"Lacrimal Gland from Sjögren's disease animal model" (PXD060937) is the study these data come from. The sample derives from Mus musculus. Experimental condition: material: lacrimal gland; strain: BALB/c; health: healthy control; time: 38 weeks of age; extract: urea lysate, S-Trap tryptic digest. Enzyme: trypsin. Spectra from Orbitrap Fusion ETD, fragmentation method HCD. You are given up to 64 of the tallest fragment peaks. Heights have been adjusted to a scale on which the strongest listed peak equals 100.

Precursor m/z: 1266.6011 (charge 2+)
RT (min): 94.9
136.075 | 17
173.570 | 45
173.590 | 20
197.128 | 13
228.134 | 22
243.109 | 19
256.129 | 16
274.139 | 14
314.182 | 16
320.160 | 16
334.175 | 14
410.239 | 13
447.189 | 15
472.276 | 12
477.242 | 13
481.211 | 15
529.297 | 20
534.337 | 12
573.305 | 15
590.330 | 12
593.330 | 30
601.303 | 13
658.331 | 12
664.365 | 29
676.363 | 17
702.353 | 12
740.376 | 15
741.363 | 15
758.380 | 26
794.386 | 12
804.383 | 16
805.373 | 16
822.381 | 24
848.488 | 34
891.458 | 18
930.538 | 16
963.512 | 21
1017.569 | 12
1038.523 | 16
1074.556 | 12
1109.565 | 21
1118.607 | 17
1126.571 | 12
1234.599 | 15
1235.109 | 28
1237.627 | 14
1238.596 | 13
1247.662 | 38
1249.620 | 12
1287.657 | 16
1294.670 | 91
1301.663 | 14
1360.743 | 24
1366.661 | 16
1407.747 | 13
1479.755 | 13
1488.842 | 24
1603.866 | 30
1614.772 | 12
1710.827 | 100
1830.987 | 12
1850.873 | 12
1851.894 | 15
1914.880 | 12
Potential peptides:
1. GQGVYLGM(ox)PGC(mmts)LPAYDALAGEFIK, probability 90%
Modifications: oxidation on M8 and methylthio (MMTS) blocking on C11
Formula: C114H174N26O33S3
Calculated mass: 2531.1899 Da
Cleavages seen: 10 of 23
Protein's organism: Mus musculus
Residues the ladder does not order: G1-G3, V4-L6, G7-M8, P9-C11, P13-A14, A17-L18, G20-K24
Fragment annotation: y16 1710.83 | y12 1294.67 | y8 848.49 | y5 593.33 | y6 664.37 | p-CH4SO++ iso1 1235.11 | b8-CH4SO 758.38 | b8 822.38 | y9 963.51 | b3 243.11 | Y immonium 136.08 | int GVY 320.16 | int PAYD 447.19 | p-CH4SO++ 1234.60 | int YLGM(ox) 481.21 | int YLG 334.18 | b6-NH3 601.30 | y13 1407.75 | y18-CH4SO 1850.87 | y18 1914.88 | y10 1126.57 | a8 794.39